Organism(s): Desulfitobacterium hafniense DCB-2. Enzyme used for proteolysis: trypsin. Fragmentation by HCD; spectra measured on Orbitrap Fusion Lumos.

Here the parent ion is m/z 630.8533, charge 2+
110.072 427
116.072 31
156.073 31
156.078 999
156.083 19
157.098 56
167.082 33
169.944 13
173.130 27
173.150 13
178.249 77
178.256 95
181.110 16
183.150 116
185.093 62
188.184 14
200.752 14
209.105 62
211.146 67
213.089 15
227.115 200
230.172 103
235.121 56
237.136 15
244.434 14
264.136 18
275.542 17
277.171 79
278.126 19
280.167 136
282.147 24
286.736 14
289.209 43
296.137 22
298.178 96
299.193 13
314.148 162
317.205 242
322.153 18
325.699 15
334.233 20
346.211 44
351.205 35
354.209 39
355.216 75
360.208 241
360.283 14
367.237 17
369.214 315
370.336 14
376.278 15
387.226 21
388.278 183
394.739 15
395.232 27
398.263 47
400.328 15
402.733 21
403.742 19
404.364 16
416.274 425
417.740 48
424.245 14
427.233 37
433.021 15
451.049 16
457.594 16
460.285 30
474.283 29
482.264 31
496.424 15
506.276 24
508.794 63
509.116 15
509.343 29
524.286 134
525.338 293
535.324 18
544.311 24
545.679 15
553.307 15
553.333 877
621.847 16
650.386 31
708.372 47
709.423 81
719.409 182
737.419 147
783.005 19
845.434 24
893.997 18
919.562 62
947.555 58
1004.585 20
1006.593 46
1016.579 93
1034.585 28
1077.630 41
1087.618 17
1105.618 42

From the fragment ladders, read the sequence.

The precursor has m/z 630.8533 and charge 2+, which gives a neutral mass of 1259.692 Da.

y series, reading in from the C-terminus, initial value water plus a proton (19.018):
y1 156.078: +137.060 = H
y2 227.115: +71.037 = A
y3 314.148: +87.033 = S
y4 427.233: +113.085 = L/I
y5 524.286: +97.053 = P
y7 708.372: +184.086 = a gap that could be P + S
y8 845.434: +137.062 = H
Gap between the last y ion and the whole peptide (MH+): 415.27 = a gap that could be S + V, after taking off the terminal +229.16

b-ion ladder, read starting at the N-terminus, from a single proton (1.007):
b1 317.205: +316.198 = S with the terminal +229.16
b2 416.274: +99.069 = V
b3 553.333: +137.059 = H
b4 650.386: +97.053 = P
b5 737.419: +87.033 = S
b7 947.555: +210.136 = a gap that could be L/I + P
b8 1034.585: +87.030 = S
b9 1105.618: +71.033 = A
From the last b ion to the whole peptide (MH+, less water): 137.07 = H

The peptide that matches is (tmt)-SVHPSPLSAH, with a calculated mass of 1259.683 Da. Note that the steps do not separate L from I.

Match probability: 0.99
Marked peaks:
* 110.072 = H immonium
* 156.078 = y(1)
* 157.098 = int. PS-CO
* 167.082 = int. PS-H2O
* 183.150 = int. PL-CO
* 185.093 = int. PS
* 209.105 = y(2)-H2O
* 211.146 = int. PL
* 227.115 = y(2)
* 230.172 = tag ion
* 235.121 = int. HP
* 237.136 = int. VH
* 264.136 = int. PSP-H2O
* 280.167 = int. SPL-H2O
* 282.147 = int. PSP
* 289.209 = a(1)
* 296.137 = y(3)-H2O
* 298.178 = int. SPL
* 314.148 = y(3)
* 317.205 = b(1)
* 322.153 = int. HPS
* 360.208 = b(5)-H2O²⁺
* 369.214 = b(5)²⁺
* 388.278 = a(2)
* 395.232 = int. PSPL
* 398.263 = b(2)-H2O
* 416.274 = b(2)
* 417.740 = b(6)²⁺
* 427.233 = y(4)
* 474.283 = b(7)²⁺
* 482.264 = int. PSPLS
* 506.276 = y(5)-H2O
* 508.794 = b(8)-H2O²⁺
* 524.286 = y(5)
* 525.338 = a(3)
* 535.324 = b(3)-H2O
* 544.311 = b(9)-H2O²⁺
* 553.333 = b(3)
* 621.847 = precursor-H2O²⁺
* 650.386 = b(4)
* 708.372 = y(7)
* 709.423 = a(5)
* 719.409 = b(5)-H2O
* 737.419 = b(5)
* 845.434 = y(8)
* 919.562 = a(7)
* 947.555 = b(7)
* 1006.593 = a(8)
* 1016.579 = b(8)-H2O
* 1034.585 = b(8)
* 1077.630 = a(9)
* 1087.618 = b(9)-H2O
* 1105.618 = b(9)